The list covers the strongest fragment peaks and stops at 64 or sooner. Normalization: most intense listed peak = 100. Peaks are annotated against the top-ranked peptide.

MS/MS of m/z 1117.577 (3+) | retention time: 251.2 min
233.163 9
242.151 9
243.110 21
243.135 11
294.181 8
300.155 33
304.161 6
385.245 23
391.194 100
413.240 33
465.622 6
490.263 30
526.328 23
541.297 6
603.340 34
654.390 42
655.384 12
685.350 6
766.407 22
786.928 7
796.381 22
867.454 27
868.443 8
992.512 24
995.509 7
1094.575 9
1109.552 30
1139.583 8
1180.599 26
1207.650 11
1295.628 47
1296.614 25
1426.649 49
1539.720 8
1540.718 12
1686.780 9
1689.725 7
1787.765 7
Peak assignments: 304.16 -> y2 +ER; 391.19 -> y3 +S; 490.26 -> y4 +V; 603.34 -> y5 +L; 766.41 -> y6 +Y; 867.45 -> y7 +T; 995.51 -> y8 +Q; 1109.55 -> y9 +N; 1180.60 -> y10 +A; 1295.63 -> y11 +D; 1426.65 -> y12 +M; 1539.72 -> y13 +I; 243.14 -> b2 +LE; 300.16 -> b3 +G; 413.24 -> b4 +L; 526.33 -> b5 +I; 654.39 -> b6 +Q; 1094.58 -> b10; 1207.65 -> b11 +I; 385.25 -> a4; 242.15 -> IQ internal; 243.11 -> NQ internal; 1540.72 -> y13 iso1
Possible sequences:
- LEGLIQPDDLINQLTFIMDANQTYLVSER via the M+1 peak (high)
PTMs: none; Monoisotopic mass: 3348.6912 Da; Backbone bonds with an ion: 19 of 28; Residues whose order the peaks leave open: L1-E2, P7-L10, N12-F16, E28-R29

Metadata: Species of origin: Homo sapiens. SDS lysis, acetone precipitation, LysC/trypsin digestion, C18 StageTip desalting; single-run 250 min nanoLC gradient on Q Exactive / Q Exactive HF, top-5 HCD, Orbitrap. Enzyme: trypsin. Fragmentation mode: HCD.